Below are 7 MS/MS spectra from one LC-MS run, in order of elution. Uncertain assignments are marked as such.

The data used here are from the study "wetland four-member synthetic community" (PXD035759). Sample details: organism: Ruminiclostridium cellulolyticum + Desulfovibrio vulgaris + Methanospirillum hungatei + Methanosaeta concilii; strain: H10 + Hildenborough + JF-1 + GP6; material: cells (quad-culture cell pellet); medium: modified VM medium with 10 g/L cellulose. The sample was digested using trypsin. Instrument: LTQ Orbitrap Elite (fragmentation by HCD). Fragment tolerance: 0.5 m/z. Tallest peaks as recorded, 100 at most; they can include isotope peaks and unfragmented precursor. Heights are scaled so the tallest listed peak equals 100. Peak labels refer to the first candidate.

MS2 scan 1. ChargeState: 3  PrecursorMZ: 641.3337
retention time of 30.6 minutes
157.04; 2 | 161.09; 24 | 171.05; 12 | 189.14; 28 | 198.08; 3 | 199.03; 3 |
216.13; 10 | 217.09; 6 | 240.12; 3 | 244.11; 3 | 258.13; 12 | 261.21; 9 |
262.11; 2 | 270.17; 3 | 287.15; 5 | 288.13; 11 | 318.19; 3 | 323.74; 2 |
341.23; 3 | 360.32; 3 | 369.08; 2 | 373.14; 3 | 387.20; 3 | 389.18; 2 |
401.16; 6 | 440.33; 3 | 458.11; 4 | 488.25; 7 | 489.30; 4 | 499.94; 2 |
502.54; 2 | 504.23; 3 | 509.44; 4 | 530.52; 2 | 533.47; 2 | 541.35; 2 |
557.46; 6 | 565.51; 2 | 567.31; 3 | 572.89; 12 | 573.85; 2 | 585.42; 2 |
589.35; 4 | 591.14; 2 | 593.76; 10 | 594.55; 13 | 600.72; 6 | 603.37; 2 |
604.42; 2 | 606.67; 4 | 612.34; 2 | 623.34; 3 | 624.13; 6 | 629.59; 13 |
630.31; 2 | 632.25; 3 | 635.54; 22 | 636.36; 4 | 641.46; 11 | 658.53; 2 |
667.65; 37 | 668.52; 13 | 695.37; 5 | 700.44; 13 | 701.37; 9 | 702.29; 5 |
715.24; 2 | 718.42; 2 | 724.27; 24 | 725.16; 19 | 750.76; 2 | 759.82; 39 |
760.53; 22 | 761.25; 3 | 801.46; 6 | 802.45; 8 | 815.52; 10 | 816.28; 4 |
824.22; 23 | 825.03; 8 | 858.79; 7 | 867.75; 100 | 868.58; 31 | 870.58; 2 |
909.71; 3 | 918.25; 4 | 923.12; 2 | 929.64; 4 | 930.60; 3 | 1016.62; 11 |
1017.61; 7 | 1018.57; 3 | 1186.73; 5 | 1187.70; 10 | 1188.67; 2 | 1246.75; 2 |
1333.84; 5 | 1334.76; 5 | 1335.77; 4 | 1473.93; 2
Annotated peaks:
- y16++, 867.75
- y14++, 759.82
- y12++, 667.65
- b2+, 189.14
- y13++, 724.27
- a2+, 161.09
- y15++, 824.22
- p-H2O+++, 635.54
- y6+, 700.44
- b3-H2O+, 258.13
- y16-H2O+++, 572.89
- b2-H2O+, 171.05
- y9+, 1016.62
- y11++, 593.76
- y2+, 261.21
- y9+ iso1, 1017.61
- y7+, 801.46
- y12+, 1333.84
- y11+, 1186.73
- y12+ iso1, 1334.76
- b6+, 589.35
- y17++, 918.25
- y8+, 929.64
- b4-H2O+, 387.20
- y3+, 360.32
- y10++, 565.51
- y5+, 603.37
Call: STSQ(deam)AIFGLSKTPDQVNK
Posterior probability: 90%

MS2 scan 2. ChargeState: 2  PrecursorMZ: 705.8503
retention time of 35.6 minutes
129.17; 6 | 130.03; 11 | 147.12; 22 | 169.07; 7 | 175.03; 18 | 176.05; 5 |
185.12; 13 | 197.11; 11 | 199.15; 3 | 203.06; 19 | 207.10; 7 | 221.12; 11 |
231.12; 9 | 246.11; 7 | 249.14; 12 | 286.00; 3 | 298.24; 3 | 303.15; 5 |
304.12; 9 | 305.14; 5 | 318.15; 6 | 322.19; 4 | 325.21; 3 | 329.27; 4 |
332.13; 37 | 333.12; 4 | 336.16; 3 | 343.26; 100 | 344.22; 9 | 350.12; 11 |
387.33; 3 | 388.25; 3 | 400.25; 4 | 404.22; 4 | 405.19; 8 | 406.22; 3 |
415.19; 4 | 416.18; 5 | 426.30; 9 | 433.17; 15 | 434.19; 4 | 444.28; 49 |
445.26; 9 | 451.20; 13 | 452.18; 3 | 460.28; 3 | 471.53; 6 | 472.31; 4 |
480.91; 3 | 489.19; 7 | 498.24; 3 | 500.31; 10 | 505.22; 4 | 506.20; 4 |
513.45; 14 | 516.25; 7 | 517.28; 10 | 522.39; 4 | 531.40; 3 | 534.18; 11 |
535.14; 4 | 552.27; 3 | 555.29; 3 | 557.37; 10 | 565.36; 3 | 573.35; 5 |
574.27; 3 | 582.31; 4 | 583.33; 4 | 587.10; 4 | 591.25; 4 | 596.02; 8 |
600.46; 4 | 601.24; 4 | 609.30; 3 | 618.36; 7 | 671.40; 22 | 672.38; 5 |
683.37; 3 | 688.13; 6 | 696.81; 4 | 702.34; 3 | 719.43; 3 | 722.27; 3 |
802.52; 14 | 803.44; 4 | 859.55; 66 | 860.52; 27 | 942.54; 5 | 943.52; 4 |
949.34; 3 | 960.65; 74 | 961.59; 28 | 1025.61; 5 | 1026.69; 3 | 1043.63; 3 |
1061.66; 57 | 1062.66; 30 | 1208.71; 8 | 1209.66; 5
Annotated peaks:
- y3+, 343.26
- y9+, 960.65
- y8+, 859.55
- y10+, 1061.66
- y4+, 444.28
- b3-H2O+, 332.13
- y10+ iso1, 1062.66
- y9+ iso1, 961.59
- y8+ iso1, 860.52
- y1+, 147.12
- y6+, 671.40
- b2+, 203.06
- a2+, 175.03
- b4-H2O+, 433.17
- y7+, 802.52
- b2-H2O+, 185.12
- b4+, 451.20
- b3+, 350.12
- y1-NH3+, 130.03
- b5-H2O+, 534.18
- y5+, 557.37
- y4+ iso1, 445.26
- y4-H2O+, 426.30
- y11+, 1208.71
- y2+, 246.11
- y1-H2O+, 129.17
- y9-H2O+, 942.54
- y11+ iso1, 1209.66
- y6+ iso1, 672.38
- y7+ iso1, 803.44
- a3+, 322.19
- b6-H2O+, 591.25
- b7-H2O+, 722.27
- b6+, 609.30
- b9-H2O+, 949.34
- y10-H2O+, 1043.63
- y3-H2O+, 325.21
- b4+ iso1, 452.18
- b5+, 552.27
Call: N(deam)SFTTGMNITPVK
Posterior probability: 99%

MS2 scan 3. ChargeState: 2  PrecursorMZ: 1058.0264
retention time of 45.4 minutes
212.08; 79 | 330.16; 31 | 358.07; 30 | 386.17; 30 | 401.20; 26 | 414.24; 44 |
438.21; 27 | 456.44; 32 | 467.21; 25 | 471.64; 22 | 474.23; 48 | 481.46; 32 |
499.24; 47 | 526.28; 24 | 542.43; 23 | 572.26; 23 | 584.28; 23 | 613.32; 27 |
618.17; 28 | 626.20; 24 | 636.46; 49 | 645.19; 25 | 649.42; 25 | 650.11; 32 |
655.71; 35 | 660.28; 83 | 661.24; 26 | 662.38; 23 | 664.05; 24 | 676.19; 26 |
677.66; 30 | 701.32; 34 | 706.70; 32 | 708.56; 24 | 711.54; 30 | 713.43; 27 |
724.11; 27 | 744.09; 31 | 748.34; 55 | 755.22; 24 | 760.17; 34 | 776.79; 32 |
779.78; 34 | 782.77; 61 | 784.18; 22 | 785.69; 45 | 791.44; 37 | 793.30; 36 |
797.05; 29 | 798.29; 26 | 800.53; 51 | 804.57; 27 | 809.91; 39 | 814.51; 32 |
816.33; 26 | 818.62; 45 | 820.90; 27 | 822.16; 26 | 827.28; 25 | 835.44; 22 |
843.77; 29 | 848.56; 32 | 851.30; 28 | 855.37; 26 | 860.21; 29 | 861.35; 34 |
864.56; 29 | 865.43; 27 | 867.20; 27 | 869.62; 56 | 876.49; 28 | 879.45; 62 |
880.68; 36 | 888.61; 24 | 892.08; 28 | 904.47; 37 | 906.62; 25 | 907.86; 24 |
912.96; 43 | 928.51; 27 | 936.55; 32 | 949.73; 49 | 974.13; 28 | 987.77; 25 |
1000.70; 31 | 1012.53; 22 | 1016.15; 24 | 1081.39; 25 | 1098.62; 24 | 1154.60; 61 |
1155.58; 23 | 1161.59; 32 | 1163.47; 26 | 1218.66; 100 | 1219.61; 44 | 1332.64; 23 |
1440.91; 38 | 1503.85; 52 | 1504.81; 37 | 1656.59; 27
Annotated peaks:
- y12+, 1218.66
- y6+, 660.28
- b3-H2O+, 212.08
- b10-H2O+, 879.45
- y15+, 1503.85
- b6+, 499.24
- y12+ iso1, 1219.61
- y15+ iso1, 1504.81
- b11-H2O+, 936.55
- y11+, 1161.59
- y8+, 864.56
- y14++, 724.11
- y6+ iso1, 661.24
- a7+, 584.28
Call: GTAVLGLGDIGPEAGM(ox)PVMEGK
Posterior probability: 45%
Next best: GTAVLGLGDIGPEAGMPVM(ox)EGK (confidence 25%); another sequence or form (confidence 30%)
The site of the modification is ambiguous.

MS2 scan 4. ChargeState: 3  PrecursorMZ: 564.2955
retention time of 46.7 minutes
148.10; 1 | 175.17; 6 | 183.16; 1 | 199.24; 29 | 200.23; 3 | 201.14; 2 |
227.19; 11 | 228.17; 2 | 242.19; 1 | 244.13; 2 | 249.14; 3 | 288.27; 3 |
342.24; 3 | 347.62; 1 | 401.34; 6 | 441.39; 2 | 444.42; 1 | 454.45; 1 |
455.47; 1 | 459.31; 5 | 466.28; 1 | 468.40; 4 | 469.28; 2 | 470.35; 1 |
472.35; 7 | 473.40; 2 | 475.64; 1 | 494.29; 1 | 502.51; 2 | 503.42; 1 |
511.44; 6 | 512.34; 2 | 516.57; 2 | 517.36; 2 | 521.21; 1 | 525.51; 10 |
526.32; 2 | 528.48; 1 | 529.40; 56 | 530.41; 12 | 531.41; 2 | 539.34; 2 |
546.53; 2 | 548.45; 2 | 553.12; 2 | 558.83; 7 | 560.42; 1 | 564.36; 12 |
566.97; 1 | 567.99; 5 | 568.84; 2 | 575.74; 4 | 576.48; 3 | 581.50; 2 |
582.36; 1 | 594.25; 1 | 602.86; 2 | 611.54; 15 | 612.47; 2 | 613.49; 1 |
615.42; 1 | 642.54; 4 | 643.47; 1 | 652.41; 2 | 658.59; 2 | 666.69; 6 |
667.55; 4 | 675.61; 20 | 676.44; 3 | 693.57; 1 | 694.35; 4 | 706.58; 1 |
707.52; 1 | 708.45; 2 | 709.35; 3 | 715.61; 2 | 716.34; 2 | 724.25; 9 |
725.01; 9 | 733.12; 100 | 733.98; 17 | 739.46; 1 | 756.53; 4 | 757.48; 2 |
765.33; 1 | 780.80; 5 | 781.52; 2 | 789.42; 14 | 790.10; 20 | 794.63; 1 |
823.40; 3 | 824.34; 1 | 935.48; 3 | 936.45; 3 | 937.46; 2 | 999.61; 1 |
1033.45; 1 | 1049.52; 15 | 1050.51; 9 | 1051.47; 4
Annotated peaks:
- y14++, 733.12
- y5+, 529.40
- a2+, 199.24
- y13++, 675.61
- y12++, 611.54
- b10+, 1049.52
- y15++, 789.42
- y5+ iso1, 530.41
- b2+, 227.19
- b10++, 525.51
- b10+ iso1, 1050.51
- y4+, 472.35
- y1+, 175.17
- y3+, 401.34
- y6+, 642.54
- y11++, 575.74
- b9++, 468.40
- y7+, 756.53
- b9+, 935.48
- b3+, 342.24
- y2+, 288.27
- b6-H2O+, 652.41
- y4+ iso1, 473.40
- y7+ iso1, 757.48
- y6+ iso1, 643.47
Call: LLDQAEAGDNIGALLR + a sodium ion in place of a proton (+21.982 Da) (site open)
Posterior probability: 90%

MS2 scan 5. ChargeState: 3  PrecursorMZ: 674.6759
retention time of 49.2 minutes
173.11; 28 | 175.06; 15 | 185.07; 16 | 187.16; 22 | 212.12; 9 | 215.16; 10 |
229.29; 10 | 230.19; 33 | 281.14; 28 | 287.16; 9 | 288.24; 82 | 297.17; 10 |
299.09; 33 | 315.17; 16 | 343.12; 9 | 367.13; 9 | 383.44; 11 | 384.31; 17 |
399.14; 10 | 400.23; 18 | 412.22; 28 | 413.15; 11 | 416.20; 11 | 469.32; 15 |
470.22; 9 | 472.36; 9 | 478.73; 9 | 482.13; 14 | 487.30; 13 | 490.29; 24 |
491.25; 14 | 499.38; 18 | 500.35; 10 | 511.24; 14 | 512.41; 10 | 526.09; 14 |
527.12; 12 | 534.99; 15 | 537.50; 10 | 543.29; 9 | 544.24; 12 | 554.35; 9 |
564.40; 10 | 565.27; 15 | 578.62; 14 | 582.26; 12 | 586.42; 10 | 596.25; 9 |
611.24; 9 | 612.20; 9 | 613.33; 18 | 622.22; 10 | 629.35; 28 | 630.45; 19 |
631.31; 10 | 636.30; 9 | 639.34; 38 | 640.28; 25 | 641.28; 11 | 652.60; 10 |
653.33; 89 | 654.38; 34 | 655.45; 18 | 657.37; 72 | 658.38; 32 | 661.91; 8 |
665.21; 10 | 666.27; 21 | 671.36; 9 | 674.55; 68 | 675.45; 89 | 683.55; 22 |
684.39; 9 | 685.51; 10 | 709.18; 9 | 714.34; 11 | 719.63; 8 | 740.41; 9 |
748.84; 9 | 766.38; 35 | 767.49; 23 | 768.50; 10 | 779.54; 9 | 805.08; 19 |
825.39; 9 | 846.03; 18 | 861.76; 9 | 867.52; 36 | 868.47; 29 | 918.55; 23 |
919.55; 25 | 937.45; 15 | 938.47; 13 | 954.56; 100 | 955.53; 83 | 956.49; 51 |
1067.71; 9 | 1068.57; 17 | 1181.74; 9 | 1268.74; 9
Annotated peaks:
- y8+, 954.56
- y5+, 653.33
- y2+, 288.24
- b7+, 657.37
- b7-H2O+, 639.34
- y7+, 867.52
- y6+, 766.38
- y5+ iso1, 654.38
- b2+, 230.19
- b7+ iso1, 658.38
- y4+, 490.29
- y12++, 683.55
- b11+, 1068.57
- y1+, 175.06
- b10-H2O+ or y8-NH3+, 937.45
- b11++, 534.99
- b12++, 578.62
- b5+, 487.30
- b6+, 544.24
- b4+, 416.20
- b14++, 685.51
- y9+, 1067.71
- y5-NH3+, 636.30
- b2-H2O+, 212.12
- y10+, 1181.74
- y11+, 1268.74
- b3+, 287.16
Call: TQGQ(deam)AGIPSNISTLYSDIR
Posterior probability: 98%

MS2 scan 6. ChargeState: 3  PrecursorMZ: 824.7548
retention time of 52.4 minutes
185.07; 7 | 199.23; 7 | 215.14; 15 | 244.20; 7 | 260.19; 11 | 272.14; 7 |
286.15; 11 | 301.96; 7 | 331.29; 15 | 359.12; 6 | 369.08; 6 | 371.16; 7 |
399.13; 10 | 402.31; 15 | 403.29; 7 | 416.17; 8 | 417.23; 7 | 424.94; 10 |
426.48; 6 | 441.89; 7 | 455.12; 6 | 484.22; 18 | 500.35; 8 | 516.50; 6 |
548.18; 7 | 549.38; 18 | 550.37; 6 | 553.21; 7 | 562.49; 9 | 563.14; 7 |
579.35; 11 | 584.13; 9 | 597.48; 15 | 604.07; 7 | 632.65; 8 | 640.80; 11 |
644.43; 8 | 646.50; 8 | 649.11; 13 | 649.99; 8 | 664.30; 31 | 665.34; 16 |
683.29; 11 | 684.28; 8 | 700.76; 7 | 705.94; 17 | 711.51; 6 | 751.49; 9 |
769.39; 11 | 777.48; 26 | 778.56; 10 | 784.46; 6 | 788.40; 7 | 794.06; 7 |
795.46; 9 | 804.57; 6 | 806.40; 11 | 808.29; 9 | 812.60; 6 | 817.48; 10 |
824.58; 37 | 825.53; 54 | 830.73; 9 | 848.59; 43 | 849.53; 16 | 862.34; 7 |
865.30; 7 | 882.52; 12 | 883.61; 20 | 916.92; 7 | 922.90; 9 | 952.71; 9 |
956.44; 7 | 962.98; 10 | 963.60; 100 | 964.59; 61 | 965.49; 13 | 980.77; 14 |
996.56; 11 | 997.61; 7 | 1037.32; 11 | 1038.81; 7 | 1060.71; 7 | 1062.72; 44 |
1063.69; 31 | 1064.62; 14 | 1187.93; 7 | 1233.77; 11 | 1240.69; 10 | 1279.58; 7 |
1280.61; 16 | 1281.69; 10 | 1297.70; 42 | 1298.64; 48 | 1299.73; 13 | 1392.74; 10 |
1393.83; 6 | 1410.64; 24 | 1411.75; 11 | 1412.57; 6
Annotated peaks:
- y9+, 963.60
- y9+ iso1, 964.59
- y10+, 1062.72
- y8+ or b17++, 848.59
- b13+, 1297.70
- y10+ iso1, 1063.69
- y6+, 664.30
- y7+, 777.48
- b14+, 1410.64
- b5+, 484.22
- y5+, 549.38
- b14++, 705.94
- y6+ iso1, 665.34
- y3+, 331.29
- y4+, 402.31
- b6+, 597.48
- b9+, 882.52
- b3+, 286.15
- b8+, 769.39
- b10+, 996.56
- b6-H2O+, 579.35
- b14+ iso1, 1411.75
- y2+, 260.19
- y8++, 424.94
- y7+ iso1, 778.56
- b12+, 1240.69
- b14-H2O+, 1392.74
- b8-H2O+, 751.49
- y6-H2O+, 646.50
- b10+ iso1, 997.61
- b13-H2O+, 1279.58
- b2+, 185.07
- b14-H2O+ iso1, 1393.83
- y5+ iso1, 550.37
Call: SPTPTIGDINEDGLVDALDFAALK
Posterior probability: 99%

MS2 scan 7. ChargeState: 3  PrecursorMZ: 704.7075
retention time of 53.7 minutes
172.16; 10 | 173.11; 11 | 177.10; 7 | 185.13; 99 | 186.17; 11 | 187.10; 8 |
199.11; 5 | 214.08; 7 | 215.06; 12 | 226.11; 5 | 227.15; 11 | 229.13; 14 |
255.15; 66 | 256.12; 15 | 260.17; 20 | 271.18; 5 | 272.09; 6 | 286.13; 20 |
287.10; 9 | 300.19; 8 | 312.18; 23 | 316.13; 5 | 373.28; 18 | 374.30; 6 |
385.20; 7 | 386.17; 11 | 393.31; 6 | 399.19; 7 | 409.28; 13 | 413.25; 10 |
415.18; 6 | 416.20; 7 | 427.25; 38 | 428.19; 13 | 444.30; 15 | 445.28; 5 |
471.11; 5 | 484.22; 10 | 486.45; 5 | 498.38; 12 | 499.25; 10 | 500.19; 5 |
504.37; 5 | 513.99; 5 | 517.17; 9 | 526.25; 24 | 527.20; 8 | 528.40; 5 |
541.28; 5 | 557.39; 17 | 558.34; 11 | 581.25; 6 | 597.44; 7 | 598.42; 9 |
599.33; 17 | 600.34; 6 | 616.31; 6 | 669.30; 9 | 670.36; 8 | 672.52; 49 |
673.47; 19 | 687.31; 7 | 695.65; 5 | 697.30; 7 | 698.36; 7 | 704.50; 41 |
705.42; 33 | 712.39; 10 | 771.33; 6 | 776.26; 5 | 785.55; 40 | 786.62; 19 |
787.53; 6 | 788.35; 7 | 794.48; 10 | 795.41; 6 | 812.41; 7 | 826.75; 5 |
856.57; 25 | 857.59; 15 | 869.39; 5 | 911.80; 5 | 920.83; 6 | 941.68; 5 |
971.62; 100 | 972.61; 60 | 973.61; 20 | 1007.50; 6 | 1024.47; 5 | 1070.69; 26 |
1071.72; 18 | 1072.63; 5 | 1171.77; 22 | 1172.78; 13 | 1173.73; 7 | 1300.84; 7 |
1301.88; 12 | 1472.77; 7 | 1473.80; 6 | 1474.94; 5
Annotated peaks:
- y9+, 971.62
- b2+, 255.15
- y9+ iso1, 972.61
- y6+, 672.52
- y7+, 785.55
- b4+, 427.25
- y10+, 1070.69
- y8+, 856.57
- b5+, 526.25
- b3+, 312.18
- y11+, 1171.77
- y2+, 260.17
- y6+ iso1, 673.47
- y7+ iso1, 786.62
- y10+ iso1, 1071.72
- y3+, 373.28
- y5+, 557.39
- y8+ iso1, 857.59
- y4+, 444.30
- b4+ iso1, 428.19
- b4-H2O+, 409.28
- y11+ iso1, 1172.78
- a2+, 227.15
- b5+ iso1, 527.20
- y12+, 1300.84
- b8+, 812.41
- y14+, 1472.77
- a4+, 399.19
- b7+, 697.30
- y3+ iso1, 374.30
- y14+ iso1, 1473.80
- y7++, 393.31
- y9++, 486.45
- b10-H2O+, 1024.47
- y4+ iso1, 445.28
Call: (fo)-LLGDVNGDETVDAIDLAILK
Posterior probability: 80%
Next best: another sequence or form (confidence 20%)